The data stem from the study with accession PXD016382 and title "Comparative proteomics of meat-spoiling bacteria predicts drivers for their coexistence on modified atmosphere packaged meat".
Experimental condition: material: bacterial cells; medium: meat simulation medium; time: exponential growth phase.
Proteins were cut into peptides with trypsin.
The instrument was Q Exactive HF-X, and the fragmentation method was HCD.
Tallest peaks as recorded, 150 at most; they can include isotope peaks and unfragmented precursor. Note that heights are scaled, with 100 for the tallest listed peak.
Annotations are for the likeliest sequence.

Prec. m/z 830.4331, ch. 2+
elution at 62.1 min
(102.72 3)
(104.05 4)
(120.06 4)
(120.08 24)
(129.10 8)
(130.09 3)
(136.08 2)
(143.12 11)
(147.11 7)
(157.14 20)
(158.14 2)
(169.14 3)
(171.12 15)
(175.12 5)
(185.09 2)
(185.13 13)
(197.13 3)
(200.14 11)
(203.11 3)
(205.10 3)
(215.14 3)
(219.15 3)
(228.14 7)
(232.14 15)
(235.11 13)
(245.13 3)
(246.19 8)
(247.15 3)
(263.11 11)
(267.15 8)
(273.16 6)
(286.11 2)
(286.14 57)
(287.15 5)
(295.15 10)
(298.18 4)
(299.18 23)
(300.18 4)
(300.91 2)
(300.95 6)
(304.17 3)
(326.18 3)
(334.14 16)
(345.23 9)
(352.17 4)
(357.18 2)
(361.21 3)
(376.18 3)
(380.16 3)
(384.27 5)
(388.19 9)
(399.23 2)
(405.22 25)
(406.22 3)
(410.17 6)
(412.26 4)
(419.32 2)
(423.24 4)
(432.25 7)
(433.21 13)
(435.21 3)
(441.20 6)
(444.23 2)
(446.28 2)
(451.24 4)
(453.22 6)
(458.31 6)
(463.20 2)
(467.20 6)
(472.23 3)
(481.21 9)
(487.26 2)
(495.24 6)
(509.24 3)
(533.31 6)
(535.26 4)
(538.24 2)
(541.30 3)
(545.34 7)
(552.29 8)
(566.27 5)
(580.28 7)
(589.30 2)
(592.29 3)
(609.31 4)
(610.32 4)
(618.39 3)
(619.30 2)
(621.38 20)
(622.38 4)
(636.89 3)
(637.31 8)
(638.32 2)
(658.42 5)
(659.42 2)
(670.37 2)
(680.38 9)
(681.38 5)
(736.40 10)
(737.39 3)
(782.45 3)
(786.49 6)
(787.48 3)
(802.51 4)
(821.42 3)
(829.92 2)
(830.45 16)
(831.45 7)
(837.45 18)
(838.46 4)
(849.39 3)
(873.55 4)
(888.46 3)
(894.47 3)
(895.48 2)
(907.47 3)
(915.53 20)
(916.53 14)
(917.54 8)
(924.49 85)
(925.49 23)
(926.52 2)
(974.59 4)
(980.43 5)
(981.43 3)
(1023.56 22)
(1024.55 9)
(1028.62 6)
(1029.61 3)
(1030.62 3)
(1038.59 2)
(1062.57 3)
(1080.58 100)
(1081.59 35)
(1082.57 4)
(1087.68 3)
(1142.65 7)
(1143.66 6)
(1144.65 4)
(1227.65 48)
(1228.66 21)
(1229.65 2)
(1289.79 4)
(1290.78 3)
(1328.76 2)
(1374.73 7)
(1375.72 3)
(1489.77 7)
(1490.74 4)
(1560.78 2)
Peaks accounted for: 175.12 (y1 +R) | 232.14 (y2 +G) | 345.23 (y3 +L) | 458.31 (y4 +L) | 621.38 (y5 +Y) | 837.45 (y7 +TD) | 924.49 (y8 +S) | 1023.56 (y9 +V) | 1080.58 (y10 +G) | 1227.65 (y11 +F) | 1374.73 (y12 +F) | 1489.77 (y13 +D) | 1560.78 (y14 +A) | 171.12 (b2 +VA) | 286.14 (b3 +D) | 433.21 (b4 +F) | 580.28 (b5 +F) | 637.31 (b6 +G) | 907.47 (y8-NH3) | 1062.57 (y10-H2O) | 619.30 (b6-H2O) | 143.12 (a2) | 405.22 (a4) | 552.29 (a5) | 609.31 (a6) | 821.42 (precursor-H2O 2+) | 205.10 (int FG) | 235.11 (int DF-CO) | 263.11 (int DF) | 267.15 (int FF-CO) | 295.15 (int FF) | 304.17 (int FGV) | 334.14 (int ADF) | 352.17 (int FFG) | 410.17 (int DFF) | 451.24 (int FFGV) | 467.20 (int DFFG) | 481.21 (int ADFF) | 120.08 (imm(F)) | 136.08 (imm(Y)) | 287.15 (b3 13C) | 406.22 (a4 13C) | 622.38 (y5 13C) | 638.32 (b6 13C) | 838.46 (y7 13C) | 925.49 (y8 13C) | 1081.59 (y10 13C) | 1228.66 (y11 13C)
Best hit: VADFFGVSTDYLLGR
Probability: 0.99
Modified residues: none
Calculated mass: 1658.8304 Da
Precursor mass error: +12.8 ppm
Explained intensity: 59%
Bonds covered: 13 of 14
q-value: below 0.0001
Measured neutral mass: 1658.852 Da